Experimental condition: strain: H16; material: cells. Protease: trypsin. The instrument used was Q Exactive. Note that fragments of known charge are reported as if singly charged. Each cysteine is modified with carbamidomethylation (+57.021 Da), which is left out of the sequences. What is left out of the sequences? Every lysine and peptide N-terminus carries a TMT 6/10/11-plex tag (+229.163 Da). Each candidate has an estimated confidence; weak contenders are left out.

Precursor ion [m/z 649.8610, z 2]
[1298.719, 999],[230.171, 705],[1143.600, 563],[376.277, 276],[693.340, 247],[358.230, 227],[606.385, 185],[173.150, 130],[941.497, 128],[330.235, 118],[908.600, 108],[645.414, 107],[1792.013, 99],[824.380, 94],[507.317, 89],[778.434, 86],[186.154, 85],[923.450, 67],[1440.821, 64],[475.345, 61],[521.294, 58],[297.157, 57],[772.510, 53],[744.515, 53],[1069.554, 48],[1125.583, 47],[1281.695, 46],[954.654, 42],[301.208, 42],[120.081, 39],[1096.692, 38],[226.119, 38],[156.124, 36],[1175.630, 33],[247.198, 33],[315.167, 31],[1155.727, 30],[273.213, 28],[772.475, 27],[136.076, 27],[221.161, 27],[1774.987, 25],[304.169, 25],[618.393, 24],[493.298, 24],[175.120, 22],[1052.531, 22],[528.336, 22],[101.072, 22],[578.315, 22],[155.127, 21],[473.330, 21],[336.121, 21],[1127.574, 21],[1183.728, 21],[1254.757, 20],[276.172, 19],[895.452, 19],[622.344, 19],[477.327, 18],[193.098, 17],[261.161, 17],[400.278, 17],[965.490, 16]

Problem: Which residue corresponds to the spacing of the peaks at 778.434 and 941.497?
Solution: The observed gap, 163.063, agrees with the residue mass of tyrosine (Y), 163.063.

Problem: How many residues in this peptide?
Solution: Length: 7 residues.

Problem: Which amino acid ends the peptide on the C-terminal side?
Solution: The residue is lysine (K).

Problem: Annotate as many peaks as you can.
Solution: 376.277 y1; 475.345 y2; 606.385 y3; 778.434 y5; 941.497 y6; 358.230 b1; 521.294 b2; 578.315 b3; 693.340 b4; 824.380 b5; 923.450 b6; 330.235 a1; 493.298 a2; 895.452 a6; 1298.719 precursor; 336.121 int YGD; 101.072 imm. Q; 136.076 imm. Y; 230.171 cleaved tag

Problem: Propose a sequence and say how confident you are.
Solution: QYGDMVK
P(correct): 99%